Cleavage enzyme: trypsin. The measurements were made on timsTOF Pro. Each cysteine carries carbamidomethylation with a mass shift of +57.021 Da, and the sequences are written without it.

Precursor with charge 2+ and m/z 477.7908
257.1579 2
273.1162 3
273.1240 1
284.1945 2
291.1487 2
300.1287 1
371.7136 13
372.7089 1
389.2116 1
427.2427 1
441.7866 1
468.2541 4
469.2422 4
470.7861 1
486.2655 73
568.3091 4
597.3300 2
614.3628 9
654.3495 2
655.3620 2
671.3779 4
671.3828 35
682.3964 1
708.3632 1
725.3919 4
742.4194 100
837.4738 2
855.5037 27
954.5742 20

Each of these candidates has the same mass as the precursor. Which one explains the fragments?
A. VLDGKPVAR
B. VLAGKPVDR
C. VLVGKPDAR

B: VLAGKPVDR.

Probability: 0.99
Marked peaks:
y7 742.4194
y4 486.2655
y6 671.3828
y8 855.5037
p 954.5742
y7++ 371.7136
y5 614.3628
y7-NH3 725.3919
y4-H2O 468.2541
y4-NH3 469.2422
y2-NH3 273.1162
int AGK 257.1579
y5-NH3 597.3300
y6-NH3 654.3495
b3 284.1945
y3 389.2116